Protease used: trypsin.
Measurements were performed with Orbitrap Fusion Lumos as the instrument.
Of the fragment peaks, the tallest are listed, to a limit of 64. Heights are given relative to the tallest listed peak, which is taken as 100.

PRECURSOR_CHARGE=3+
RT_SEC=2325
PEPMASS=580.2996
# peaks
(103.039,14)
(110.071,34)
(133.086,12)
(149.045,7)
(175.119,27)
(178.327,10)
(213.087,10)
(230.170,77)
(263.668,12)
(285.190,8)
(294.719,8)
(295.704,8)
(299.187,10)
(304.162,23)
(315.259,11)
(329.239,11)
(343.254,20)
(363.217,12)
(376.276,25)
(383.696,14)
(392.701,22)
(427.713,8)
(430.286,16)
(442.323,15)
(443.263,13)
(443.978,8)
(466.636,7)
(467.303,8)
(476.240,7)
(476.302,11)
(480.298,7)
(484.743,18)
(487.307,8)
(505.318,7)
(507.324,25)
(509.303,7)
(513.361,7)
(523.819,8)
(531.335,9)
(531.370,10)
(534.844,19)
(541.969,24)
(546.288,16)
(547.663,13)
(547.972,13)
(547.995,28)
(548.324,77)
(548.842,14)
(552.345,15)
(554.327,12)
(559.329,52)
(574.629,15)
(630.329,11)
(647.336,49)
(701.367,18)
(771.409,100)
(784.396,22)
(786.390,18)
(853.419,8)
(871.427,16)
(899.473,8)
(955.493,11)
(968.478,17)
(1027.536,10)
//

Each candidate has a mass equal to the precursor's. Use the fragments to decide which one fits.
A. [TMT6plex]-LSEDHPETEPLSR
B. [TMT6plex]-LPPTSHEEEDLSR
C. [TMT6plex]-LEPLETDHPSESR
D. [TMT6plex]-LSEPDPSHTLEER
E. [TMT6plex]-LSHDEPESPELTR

(D)
b and y ions matched in the spectrum: 4 for A, 2 for B, 3 for C, 14 for D and 3 for E.

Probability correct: 0.99
Peak assignments:
110.071	immonium H
175.119	y1
213.087	internal-PD
230.170	whole tag
304.162	y2
315.259	a1
343.254	b1
383.696	y6-H2O^2+
392.701	y6^2+
430.286	b2
484.743	y8^2+
531.335	a3
546.288	y4
559.329	b3
647.336	y5
771.409	b5
784.396	y6
853.419	y7-H2O
871.427	y7
955.493	b7
968.478	y8